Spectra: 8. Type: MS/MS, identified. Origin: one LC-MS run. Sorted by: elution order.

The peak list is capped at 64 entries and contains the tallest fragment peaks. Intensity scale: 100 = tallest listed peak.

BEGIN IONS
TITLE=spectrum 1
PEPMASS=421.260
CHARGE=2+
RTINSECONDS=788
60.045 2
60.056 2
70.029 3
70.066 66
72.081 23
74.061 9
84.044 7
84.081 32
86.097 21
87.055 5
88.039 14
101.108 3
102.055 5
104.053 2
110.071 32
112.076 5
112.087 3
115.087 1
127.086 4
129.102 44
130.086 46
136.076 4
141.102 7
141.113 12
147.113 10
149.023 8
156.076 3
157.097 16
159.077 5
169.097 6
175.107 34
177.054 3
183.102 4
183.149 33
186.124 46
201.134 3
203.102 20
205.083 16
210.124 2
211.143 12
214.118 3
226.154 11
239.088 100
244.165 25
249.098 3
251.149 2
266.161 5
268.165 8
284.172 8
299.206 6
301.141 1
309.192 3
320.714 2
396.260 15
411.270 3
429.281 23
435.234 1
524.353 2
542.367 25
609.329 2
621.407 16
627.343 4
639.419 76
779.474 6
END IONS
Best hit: TTPLGKPK (0.99)
Matched peaks: y6 at 639.419, immonium P at 70.066, y1-17 at 130.086, y1-18 at 129.102, a2 at 175.107, immonium K-17 at 84.081, y2 at 244.165, y5 at 542.367, y4 at 429.281, immonium L/I at 86.097, b2 at 203.102, internal-PLGK at 396.260, y2-18 at 226.154, y1 at 147.113, a1 at 74.061, internal-PLG at 268.165, internal-LGK at 299.206, y4-18 at 411.270, immonium K at 101.108

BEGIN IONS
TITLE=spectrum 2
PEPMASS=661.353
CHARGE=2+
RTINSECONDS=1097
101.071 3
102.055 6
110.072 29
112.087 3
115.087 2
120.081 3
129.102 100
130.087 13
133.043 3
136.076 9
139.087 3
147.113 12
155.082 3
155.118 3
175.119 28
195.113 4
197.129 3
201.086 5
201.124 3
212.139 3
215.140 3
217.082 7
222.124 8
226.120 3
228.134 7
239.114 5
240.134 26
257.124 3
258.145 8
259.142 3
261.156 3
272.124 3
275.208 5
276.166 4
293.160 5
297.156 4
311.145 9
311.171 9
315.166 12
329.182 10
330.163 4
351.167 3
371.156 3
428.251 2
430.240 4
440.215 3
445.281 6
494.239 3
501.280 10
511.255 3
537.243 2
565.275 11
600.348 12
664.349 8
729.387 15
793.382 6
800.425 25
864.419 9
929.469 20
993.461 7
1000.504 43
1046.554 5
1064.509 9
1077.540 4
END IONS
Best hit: KM(+15.99)SAEIEELKK (0.90)
Matched peaks: y1-18 at 129.102, y1-17 at 130.087, y1 at 147.113, immonium E at 102.055, y9 at 1046.554, y2 at 275.208, b6-17^2 at 330.163, b2-64 at 212.139
Apparently also in the isolation window: EKAEAEVAAM(+15.99)TR, charge 2, m/z 661.32; its peaks: y1 at 175.119, b2 at 258.145, y2 at 276.166, b3 at 329.182, y4 at 494.239, y5 at 565.275, y6 at 664.349, y7 at 793.382, y8 at 864.419, y9 at 993.461, y10 at 1064.509

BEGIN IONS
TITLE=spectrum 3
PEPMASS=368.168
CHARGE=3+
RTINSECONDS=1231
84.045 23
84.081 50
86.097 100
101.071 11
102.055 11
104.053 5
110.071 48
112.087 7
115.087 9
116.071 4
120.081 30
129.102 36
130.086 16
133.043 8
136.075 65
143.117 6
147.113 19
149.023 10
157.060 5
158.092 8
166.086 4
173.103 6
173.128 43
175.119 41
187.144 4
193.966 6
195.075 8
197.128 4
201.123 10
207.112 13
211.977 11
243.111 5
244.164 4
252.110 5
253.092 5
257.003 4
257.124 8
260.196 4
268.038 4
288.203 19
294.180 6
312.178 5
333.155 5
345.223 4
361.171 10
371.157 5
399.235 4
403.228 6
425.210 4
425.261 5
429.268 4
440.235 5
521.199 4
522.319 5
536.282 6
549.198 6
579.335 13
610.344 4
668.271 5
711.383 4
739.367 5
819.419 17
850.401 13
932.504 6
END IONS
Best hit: HNHC(+57.02)FLM(+15.99)K (0.90)
Matched peaks: immonium L/I at 86.097, immonium K-17 at 84.081, immonium H at 110.071, y1-18 at 129.102, immonium F at 120.081, y1 at 147.113, y1-17 at 130.086, a3 at 361.171, immonium C(cam) at 133.043, b4 at 549.198, b3-18 at 371.157, b2 at 252.110, immonium M at 104.053

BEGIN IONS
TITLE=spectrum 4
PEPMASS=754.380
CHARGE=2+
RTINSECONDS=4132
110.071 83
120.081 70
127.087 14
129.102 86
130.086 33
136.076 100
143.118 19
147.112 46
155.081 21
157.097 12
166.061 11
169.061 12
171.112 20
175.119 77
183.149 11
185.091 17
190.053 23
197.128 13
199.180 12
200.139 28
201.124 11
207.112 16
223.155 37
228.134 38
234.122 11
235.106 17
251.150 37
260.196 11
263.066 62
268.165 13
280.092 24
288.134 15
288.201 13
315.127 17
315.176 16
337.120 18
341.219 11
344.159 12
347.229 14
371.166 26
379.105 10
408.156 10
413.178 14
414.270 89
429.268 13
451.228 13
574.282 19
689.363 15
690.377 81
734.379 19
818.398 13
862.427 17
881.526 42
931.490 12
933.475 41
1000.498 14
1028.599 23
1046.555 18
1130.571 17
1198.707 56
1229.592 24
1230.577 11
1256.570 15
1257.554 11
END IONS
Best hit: ANEFIAQSGLSNTR (0.90)
Matched peaks: y1 at 175.119, immonium F at 120.081, y9 at 933.475, y7 at 734.379, y10 at 1046.555, y8 at 862.427, b3 at 315.127, b2-17 at 169.061

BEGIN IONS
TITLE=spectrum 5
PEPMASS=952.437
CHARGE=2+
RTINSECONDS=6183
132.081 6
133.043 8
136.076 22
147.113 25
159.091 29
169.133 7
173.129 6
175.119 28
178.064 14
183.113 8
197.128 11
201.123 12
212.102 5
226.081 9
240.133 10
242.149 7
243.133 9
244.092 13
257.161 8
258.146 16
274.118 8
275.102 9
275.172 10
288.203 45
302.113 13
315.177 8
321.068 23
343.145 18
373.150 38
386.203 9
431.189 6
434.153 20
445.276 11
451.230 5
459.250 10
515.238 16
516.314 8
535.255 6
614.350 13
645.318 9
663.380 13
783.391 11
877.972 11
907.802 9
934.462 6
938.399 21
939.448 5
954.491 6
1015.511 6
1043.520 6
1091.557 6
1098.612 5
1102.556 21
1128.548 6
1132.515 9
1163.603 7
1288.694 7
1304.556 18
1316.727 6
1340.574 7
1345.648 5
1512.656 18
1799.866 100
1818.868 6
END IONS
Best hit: AWDWNESGTGHFAGIQK (0.99)
Matched peaks: b3 at 373.150, immonium W at 159.091, y1 at 147.113, y11 at 1102.556, y2-17 at 258.146, y6 at 663.380, y4 at 445.276, y2 at 275.172, y2-18 at 257.161, y5 at 516.314, internal-AGI at 242.149, y13 at 1345.648

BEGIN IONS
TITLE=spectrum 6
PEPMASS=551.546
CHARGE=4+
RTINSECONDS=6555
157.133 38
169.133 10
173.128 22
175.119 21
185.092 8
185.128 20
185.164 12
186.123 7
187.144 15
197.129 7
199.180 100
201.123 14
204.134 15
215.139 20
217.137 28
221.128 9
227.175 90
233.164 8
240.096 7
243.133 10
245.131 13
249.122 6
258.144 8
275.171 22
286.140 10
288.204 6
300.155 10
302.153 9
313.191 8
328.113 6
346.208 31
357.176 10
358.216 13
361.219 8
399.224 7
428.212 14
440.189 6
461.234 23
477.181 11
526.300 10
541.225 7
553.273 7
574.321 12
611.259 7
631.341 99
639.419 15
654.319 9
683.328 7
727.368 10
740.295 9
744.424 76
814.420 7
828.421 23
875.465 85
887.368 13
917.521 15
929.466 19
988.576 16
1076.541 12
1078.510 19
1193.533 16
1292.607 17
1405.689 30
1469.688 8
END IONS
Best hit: IEDKLNTLSLFTTSNHIEK (0.90)
Matched peaks: y7 at 828.421, a2 at 215.139, y8 at 929.466, y9 at 1076.541, y4 at 526.300, y6 at 727.368, b2 at 243.133, y2-18 at 258.144, b7 at 814.420
Apparently also in the isolation window: ILMIGLDAAGK, charge 2, m/z 551.32; its peaks: y2 at 204.134, b2 at 227.175, y3 at 275.171, y4 at 346.208, b3 at 358.216, y5 at 461.234, y6 at 574.321, y7 at 631.341, y8 at 744.424, y9 at 875.465

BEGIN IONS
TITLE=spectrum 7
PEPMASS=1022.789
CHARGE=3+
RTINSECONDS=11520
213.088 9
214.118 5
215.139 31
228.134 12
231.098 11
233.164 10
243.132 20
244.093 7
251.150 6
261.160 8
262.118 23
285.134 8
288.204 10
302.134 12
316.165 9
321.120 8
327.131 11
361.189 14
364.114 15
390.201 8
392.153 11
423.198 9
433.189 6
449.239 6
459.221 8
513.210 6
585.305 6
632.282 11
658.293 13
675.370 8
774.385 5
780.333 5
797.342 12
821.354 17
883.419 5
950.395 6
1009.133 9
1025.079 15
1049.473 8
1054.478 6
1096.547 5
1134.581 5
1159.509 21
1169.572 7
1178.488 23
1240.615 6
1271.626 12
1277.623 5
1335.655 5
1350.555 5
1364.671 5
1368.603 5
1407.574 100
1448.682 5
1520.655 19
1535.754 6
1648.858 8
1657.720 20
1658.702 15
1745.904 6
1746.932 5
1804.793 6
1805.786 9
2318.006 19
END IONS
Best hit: ELFNVFPDNWFHLGGDEVEYHC(+57.02)WR (0.99)
Matched peaks: y11 at 1407.574, a2 at 215.139, y8 at 1178.488, b2 at 243.132, y13 at 1657.720, y12 at 1520.655, y5 at 821.354, internal-FNV at 361.189, y4 at 658.293, internal-LGG at 228.134, internal-PDNWFH at 797.342, internal-PDN at 327.131, y14 13C at 1805.786, y7 at 1049.473, b3 at 390.201, internal-VFPD at 459.221, b5-18 at 585.305, internal-PDNW at 513.210, y14 at 1804.793, y6 at 950.395, y10 at 1350.555

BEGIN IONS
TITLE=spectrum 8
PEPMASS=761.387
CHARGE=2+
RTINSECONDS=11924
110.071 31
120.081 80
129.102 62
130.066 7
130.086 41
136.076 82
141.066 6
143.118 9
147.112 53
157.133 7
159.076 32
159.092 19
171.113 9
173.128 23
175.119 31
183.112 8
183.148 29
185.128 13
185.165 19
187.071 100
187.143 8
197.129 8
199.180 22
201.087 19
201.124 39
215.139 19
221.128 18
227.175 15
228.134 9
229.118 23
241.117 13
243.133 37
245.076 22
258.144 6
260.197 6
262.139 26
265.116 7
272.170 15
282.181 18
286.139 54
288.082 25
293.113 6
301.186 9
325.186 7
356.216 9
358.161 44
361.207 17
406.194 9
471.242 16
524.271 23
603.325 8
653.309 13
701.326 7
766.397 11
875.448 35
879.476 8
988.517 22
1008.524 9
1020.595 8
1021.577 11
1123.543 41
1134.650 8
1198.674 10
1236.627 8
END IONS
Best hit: DAVIDELLEYVDK (0.99)
Matched peaks: b2 at 187.071, immonium Y at 136.076, y1-18 at 129.102, b3 at 286.139, y1 at 147.112, internal-IDE at 358.161, y1-17 at 130.086, y9 at 1123.543, a2 at 159.076, y2 at 262.139, y4 at 524.271, y3 at 361.207, internal-IDEL at 471.242, y5 at 653.309, y6 at 766.397, y8 at 1008.524, internal-LEY at 406.194, internal-ELL at 356.216, y7 at 879.476, y10 at 1236.627, a3 at 258.144

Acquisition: Species: Schistosoma mansoni. Recorded for this sample: material: male posterior third (back end); time: adult, 45 days after mouse infection; sex: male. The protease used was trypsin.